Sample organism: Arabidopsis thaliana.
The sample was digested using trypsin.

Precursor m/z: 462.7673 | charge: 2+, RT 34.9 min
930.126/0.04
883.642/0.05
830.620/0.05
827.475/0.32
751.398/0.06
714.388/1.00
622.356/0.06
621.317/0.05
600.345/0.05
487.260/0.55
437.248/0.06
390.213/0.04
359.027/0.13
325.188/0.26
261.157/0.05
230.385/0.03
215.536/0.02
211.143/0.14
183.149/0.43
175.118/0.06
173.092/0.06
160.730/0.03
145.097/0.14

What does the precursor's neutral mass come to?
Neutral mass: 923.520 Da; formula: (m/z − 1.00728) × 2.

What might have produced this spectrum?
PINLPSQR 99%

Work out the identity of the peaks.
175.118 → y1+
390.213 → y3+
487.260 → y4+
600.345 → y5+
714.388 → y6+
827.475 → y7+
211.143 → b2+
325.188 → b3+
622.356 → b6+
183.149 → a2+

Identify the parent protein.
Protein MODIFIER OF SNC1 1 (MOS1, Q9SB63), residues 30 to 37 (not unique: other genes encoding it, 4).

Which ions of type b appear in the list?
b2, b3 and b6.

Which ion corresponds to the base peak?
m/z 714.388 is due to y6+, that is, the last 6 residues (NLPSQR), charge 1+.